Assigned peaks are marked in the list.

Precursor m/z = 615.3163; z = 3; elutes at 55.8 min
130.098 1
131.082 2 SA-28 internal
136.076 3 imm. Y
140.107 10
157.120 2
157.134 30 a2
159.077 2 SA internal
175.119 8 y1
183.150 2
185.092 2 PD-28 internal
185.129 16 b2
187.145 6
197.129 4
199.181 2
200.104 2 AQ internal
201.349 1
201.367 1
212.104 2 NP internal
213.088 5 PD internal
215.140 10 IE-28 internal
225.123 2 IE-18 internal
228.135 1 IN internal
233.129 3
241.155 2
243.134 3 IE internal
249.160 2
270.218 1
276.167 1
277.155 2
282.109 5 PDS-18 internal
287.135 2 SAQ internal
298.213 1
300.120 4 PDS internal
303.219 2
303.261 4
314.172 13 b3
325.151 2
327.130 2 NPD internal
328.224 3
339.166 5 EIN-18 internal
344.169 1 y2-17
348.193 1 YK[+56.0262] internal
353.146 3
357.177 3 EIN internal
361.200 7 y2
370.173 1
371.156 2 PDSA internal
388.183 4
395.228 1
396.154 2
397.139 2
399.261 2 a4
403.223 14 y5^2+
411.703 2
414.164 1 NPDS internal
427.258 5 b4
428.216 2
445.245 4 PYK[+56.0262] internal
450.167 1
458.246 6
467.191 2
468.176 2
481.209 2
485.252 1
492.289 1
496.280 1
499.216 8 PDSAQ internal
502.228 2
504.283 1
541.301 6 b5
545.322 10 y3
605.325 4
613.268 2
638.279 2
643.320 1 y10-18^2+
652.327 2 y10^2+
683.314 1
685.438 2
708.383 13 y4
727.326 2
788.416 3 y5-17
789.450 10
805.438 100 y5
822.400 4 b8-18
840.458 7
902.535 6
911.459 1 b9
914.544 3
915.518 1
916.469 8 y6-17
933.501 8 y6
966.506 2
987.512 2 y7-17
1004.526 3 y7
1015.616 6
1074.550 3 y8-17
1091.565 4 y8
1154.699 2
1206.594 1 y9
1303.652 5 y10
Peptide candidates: {"AIEINPDSAQPYK[+56.0262]WR": "high, 90%"}
Modifications: propionylation on K13; Theoretical neutral mass: 1842.9264 Da; Error: +0.3 ppm; Cleavages seen: 13 of 14; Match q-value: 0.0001; Measured neutral mass: 1842.927 Da

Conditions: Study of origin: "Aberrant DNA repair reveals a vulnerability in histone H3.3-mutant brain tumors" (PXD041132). Source organism: Homo sapiens. Total extracts run on SDS-PAGE; histone and SNAP-H3.3 bands excised, propionylated, trypsin digested, C8 StageTip cleaned; C18 nanoLC 50-min gradient, Q Exactive HF DDA top10. Recorded for this sample: strain: U2OS; material: cells (histone gel bands from total extract). Enzyme used for proteolysis: trypsin. Spectra were recorded on Q Exactive HF using HCD fragmentation.